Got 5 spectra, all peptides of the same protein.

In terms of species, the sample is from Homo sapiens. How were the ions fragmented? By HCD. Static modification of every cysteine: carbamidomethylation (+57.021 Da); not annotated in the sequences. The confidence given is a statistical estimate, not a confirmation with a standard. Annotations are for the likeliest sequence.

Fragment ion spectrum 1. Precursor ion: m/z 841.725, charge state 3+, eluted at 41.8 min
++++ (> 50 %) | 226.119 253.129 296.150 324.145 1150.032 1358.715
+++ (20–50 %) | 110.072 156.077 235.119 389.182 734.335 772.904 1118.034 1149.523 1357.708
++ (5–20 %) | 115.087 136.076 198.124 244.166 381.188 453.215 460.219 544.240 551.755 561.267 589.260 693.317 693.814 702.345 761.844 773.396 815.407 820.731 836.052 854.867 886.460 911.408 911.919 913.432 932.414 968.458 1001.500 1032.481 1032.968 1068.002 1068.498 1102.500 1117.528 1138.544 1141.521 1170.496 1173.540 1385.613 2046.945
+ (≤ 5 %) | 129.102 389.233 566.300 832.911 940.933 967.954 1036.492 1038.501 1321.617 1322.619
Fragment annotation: 156.077 (y1 +H) | 253.129 (y2 +P) | 381.188 (y4 +GA) | 1102.500 (y10) | 551.755 (y10++) | 1173.540 (y11 +A) | 1385.613 (y13 +PD) | 693.317 (y13++) | 761.844 (y14++ +H) | 854.867 (y16++ +AD) | 911.408 (y17++ +L) | 967.954 (y18++ +I) | 1032.481 (y19++ +E) | 1068.002 (y20++ +A) | 1149.523 (y21++ +Y) | 226.119 (b2 +PQ) | 389.182 (b3 +Y) | 460.219 (b4 +A) | 589.260 (b5 +E) | 702.345 (b6 +I) | 886.460 (b8 +LA) | 1001.500 (b9 +D) | 1138.544 (b10 +H) | 940.933 (b17++) | 235.119 (y2-H2O) | 1038.501 (y10-CH4SO) | 1321.617 (y13-CH4SO) | 2046.945 (y19-NH3) | 1117.528 (y21-CH4SO++) | 561.267 (b10-NH3++) | 932.414 (b17-NH3++) | 198.124 (a2) | 836.052 (parent-NH3+++) | 110.072 (immonium H) | 136.076 (immonium Y) | 693.814 (y13++ isotope) | 968.458 (y18++ isotope) | 1068.498 (y20++ isotope) | 1118.034 (y21-CH4SO++ isotope) | 1150.032 (y21++ isotope) | 1322.619 (y13-CH4SO isotope)
Matches:
  PQYAEILADHPDAPM[Oxidation]SQVYGAPH, high, 99%

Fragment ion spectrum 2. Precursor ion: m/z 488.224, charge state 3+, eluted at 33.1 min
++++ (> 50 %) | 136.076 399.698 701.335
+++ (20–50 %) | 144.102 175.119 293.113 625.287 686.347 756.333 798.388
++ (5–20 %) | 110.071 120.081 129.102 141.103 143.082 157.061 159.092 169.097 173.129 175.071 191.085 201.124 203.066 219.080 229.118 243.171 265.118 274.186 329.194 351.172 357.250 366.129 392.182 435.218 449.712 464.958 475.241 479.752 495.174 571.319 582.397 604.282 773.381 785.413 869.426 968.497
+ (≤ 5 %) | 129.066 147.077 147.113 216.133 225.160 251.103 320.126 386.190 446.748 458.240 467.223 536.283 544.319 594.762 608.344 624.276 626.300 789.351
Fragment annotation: 175.119 (y1 +R) | 475.241 (y3 +YH) | 604.282 (y4 +E) | 701.335 (y5 +P) | 351.172 (y5++) | 798.388 (y6 +P) | 399.698 (y6++) | 869.426 (y7 +A) | 435.218 (y7++) | 968.497 (y8 +V) | 203.066 (b2 +SD) | 366.129 (b3 +Y) | 495.174 (b4 +E) | 175.071 (a2) | 141.103 (internal AP-CO) | 169.097 (internal AP) | 201.124 (internal EV-CO) | 229.118 (internal EV) | 265.118 (internal YE-CO) | 293.113 (internal YE) | 392.182 (internal YEV) | 624.276 (internal PPEYH) | 110.071 (immonium H) | 136.076 (immonium Y)
Matches:
  SDYEVAPPEYHR, high, 99%

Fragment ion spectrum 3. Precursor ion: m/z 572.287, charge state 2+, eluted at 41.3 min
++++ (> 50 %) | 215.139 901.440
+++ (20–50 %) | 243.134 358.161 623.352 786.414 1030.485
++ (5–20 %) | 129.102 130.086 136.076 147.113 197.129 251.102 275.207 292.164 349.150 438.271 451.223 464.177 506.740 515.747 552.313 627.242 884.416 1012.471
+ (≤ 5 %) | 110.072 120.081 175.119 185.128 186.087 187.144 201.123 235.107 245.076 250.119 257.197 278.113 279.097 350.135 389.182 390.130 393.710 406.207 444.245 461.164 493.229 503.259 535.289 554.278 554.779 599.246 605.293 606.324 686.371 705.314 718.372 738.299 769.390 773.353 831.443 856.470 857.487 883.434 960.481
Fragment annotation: 147.113 (y1 +K) | 275.207 (y2 +K) | 438.271 (y3 +Y) | 552.313 (y4 +N) | 623.352 (y5 +A) | 786.414 (y6 +Y) | 393.710 (y6++) | 901.440 (y7 +D) | 451.223 (y7++) | 1030.485 (y8 +E) | 515.747 (y8++) | 243.134 (b2 +LE) | 358.161 (b3 +D) | 129.102 (y1-H2O) | 130.086 (y1-NH3) | 257.197 (y2-H2O) | 535.289 (y4-NH3) | 606.324 (y5-NH3) | 769.390 (y6-NH3) | 883.434 (y7-H2O) | 884.416 (y7-NH3) | 1012.471 (y8-H2O) | 506.740 (y8-H2O++) | 215.139 (a2) | 186.087 (internal AN) | 235.107 (internal YA) | 245.076 (internal ED) | 250.119 (internal NY-CO) | 251.102 (internal DY-CO) | 278.113 (internal NY) | 279.097 (internal DY) | 292.164 (internal YK) | 349.150 (internal YAN) | 350.135 (internal DYA) | 406.207 (internal NYK) | 464.177 (internal DYAN) | 136.076 (immonium Y)
Matches:
  LEDYANYKK, high, 99%

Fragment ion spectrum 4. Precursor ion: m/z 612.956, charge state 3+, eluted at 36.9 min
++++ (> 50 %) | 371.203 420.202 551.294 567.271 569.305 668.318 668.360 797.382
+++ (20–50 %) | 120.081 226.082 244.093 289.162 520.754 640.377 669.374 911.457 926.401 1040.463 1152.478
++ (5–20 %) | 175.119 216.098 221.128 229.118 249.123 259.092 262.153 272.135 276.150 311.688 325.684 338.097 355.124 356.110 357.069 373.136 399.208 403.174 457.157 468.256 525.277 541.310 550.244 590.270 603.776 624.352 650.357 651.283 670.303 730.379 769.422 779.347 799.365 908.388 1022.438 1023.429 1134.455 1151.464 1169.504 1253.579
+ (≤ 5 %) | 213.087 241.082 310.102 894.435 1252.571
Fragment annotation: 175.119 (y1 +R) | 289.162 (y2 +N) | 420.202 (y3 +M) | 567.271 (y4 +F) | 668.318 (y5 +T) | 926.401 (y7 +EE) | 371.203 (b3 +RVD) | 468.256 (b4 +P) | 569.305 (b5 +T) | 399.208 (b7++ +VE) | 911.457 (b8 +N) | 520.754 (b9++ +E) | 272.135 (y2-NH3) | 403.174 (y3-NH3) | 550.244 (y4-NH3) | 779.347 (y6-H2O) | 908.388 (y7-H2O) | 1022.438 (y8-H2O) | 120.081 (b2-NH3++) | 551.294 (b5-H2O) | 276.150 (b5-H2O++) | 650.357 (b6-H2O) | 325.684 (b6-H2O++) | 894.435 (b8-NH3) | 1252.571 (b11-H2O) | 541.310 (a5) | 213.087 (internal DP) | 216.098 (internal EN-CO) | 221.128 (internal TF-CO) | 226.082 (internal EN-H2O) | 229.118 (internal VE) | 241.082 (internal EE-H2O) | 244.093 (internal EN) | 249.123 (internal TF) | 259.092 (internal EE) | 355.124 (internal ENE-H2O) | 373.136 (internal ENE) | 670.303 (internal PTVENE) | 1253.579 (b11-H2O isotope)
Matches:
  RVDPTVENEETFMNR, high, 99%

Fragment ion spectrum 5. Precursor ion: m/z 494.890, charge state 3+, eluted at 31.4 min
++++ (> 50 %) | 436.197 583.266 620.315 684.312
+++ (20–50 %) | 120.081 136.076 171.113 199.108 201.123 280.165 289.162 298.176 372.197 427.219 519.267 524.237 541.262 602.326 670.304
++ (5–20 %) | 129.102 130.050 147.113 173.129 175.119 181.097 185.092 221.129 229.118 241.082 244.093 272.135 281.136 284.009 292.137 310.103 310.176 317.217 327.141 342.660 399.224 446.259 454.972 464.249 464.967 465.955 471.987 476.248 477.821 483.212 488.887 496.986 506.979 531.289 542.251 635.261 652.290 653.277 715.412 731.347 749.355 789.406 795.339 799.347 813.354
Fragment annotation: 175.119 (y1 +R) | 289.162 (y2 +N) | 436.197 (y3 +M[Oxidation]) | 583.266 (y4 +F) | 292.137 (y4++) | 684.312 (y5 +T) | 342.660 (y5++) | 813.354 (y6 +E) | 199.108 (b2 +PT) | 298.176 (b3 +V) | 427.219 (b4 +E) | 541.262 (b5 +N) | 670.304 (b6 +E) | 799.347 (b7 +E) | 272.135 (y2-NH3) | 372.197 (y3-CH4SO) | 519.267 (y4-CH4SO) | 620.315 (y5-CH4SO) | 749.355 (y6-CH4SO) | 795.339 (y6-H2O) | 181.097 (b2-H2O) | 280.165 (b3-H2O) | 524.237 (b5-NH3) | 652.290 (b6-H2O) | 653.277 (b6-NH3) | 171.113 (a2) | 399.224 (a4) | 488.887 (parent-H2O+++) | 173.129 (internal TV-CO) | 201.123 (internal TV) | 229.118 (internal VE) | 244.093 (internal EN) | 120.081 (immonium F)
Matches:
  PTVENEETFM[Oxidation]NR, high, 99%

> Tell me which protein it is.
Mortality factor 4-like protein 1 (MORF4L1, Q9UBU8).

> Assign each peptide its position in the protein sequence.
RVDPTVENEETFMNR (178-192), PTVENEETFMNR (181-192), LEDYANYKK (233-241), PQYAEILADHPDAPMSQVYGAPH (279-301), SDYEVAPPEYHR (348-359).

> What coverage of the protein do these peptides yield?
59 of 362 residues, which is 16%.